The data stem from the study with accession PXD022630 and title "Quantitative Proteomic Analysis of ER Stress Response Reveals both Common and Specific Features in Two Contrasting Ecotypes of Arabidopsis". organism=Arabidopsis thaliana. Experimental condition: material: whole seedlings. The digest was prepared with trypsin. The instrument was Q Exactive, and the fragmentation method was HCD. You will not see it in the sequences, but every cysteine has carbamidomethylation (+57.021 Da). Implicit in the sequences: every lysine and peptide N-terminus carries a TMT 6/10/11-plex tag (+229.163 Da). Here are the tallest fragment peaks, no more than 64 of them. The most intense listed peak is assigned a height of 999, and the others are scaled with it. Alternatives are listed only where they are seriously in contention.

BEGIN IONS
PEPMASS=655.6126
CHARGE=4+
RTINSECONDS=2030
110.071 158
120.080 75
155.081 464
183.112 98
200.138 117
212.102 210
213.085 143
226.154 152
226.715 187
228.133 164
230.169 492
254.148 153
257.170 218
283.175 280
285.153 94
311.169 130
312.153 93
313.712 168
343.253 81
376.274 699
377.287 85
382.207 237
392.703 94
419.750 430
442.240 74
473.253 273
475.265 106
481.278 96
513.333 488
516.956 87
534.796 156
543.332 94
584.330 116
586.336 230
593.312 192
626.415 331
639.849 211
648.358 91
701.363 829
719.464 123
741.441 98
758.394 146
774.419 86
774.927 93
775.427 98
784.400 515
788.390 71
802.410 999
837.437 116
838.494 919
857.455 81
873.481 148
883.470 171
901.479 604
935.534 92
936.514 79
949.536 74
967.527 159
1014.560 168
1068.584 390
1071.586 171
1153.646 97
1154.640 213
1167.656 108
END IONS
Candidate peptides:
* NELDTVLGPGVQVTEPDLHK [0.50]
* NEIDTVLGPGVQVTEPDLHK [0.50]
I/L variants: identical fragment masses.
Ions assigned (best match): imm. H = 110.071, int. GP = 155.081, int. VQ-CO = 200.138, int. GPG = 212.102, int. PD = 213.085, int. VQ = 228.133, whole tag = 230.169, int. PGV = 254.148, y2++ = 257.170, int. GVQ = 285.153, int. GPGV = 311.169, y3++ = 313.712, y1 = 376.274, int. PGVQ = 382.207, y5++ = 419.750, b2 = 473.253, y6-H2O++ = 475.265, int. PGVQV = 481.278, y2 = 513.333, y12+++ = 516.956, y7++ = 534.796, y8++ = 584.330, b3 = 586.336, y3 = 626.415, y9-NH3++ = 639.849, y9++ = 648.358, b4 = 701.363, y4 = 741.441, a5 = 774.419, y12++ = 774.927, y12++ isotope = 775.427, b5-H2O = 784.400, b5 = 802.410, y5 = 838.494, a6 = 873.481, b6-H2O = 883.470, b6 = 901.479, b7 = 1014.560, y7 = 1068.584, b8 = 1071.586, y8 = 1167.656
Apparently also in the isolation window: FTDLMVK (2+, m/z 656.39): b3 = 593.312, y4 = 719.464, b5 = 837.437, y6 = 935.534, b6 = 936.514